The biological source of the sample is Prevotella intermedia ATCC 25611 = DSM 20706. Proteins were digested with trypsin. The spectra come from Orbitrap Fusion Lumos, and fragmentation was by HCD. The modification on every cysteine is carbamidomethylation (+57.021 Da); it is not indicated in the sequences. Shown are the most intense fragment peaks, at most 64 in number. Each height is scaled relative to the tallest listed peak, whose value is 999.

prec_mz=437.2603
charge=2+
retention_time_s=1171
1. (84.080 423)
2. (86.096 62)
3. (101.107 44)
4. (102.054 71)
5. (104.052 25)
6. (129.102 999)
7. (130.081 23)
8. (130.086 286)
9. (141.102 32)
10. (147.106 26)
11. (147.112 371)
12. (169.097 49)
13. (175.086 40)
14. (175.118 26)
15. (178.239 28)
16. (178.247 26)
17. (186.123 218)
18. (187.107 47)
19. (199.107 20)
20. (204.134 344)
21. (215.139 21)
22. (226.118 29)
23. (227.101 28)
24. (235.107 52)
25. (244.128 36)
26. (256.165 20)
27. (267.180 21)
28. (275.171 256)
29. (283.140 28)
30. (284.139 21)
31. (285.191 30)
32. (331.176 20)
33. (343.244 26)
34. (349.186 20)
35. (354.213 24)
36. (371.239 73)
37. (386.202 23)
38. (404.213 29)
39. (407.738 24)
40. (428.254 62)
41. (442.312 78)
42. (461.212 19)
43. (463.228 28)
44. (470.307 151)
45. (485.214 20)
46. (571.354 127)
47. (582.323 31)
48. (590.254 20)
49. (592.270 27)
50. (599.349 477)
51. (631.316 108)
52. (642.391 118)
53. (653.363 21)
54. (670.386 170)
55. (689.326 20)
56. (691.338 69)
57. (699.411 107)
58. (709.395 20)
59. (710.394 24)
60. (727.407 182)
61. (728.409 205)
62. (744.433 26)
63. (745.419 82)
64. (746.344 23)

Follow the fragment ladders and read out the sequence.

Since the precursor at m/z 437.2603 has charge 2+, its neutral mass is 872.506 Da.

y ladder (C-terminus first), start = water + proton (19.018):
y1 147.112: +128.094 = K
y2 204.134: +57.022 = G
y3 275.171: +71.037 = A
y4 404.213: +129.042 = E
Mass difference, last y ion to MH+: 469.30 = an unassigned stretch

The b ions, taken from the N-terminus, build up from a proton (1.007):
b(n) 371.239: +370.232 = an unassigned stretch
b(n) 470.307: +99.068 = V
b(n) 599.349: +129.042 = E
b(n) 670.386: +71.037 = A
b(n) 727.407: +57.021 = G
Subtracting water and the last b ion from MH+: 128.10 = K

So far the sequence reads [gap 370.232]VEAGK, with masses in place of the unread parts.

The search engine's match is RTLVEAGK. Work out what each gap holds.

- RTL: calculated 370.233, observed 370.232
The peptide's calculated mass is 872.508 Da.

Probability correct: 99%
Fragment assignments: 84.080 immonium K-NH3, 86.096 immonium L/I, 101.107 immonium K, 102.054 immonium E, 129.102 y1-H2O, 130.086 y1-NH3, 147.112 y1, 186.123 y2-H2O, 187.107 y2-NH3, 204.134 y2, 215.139 internal-TL, 275.171 y3, 343.244 a3, 354.213 b3-NH3, 371.239 b3, 386.202 y4-H2O, 404.213 y4, 428.254 parent-H2O 2+, 442.312 a4, 470.307 b4, 571.354 a5, 582.323 b5-NH3, 599.349 b5, 642.391 a6, 653.363 b6-NH3, 670.386 b6, 699.411 a7, 709.395 b7-H2O, 727.407 b7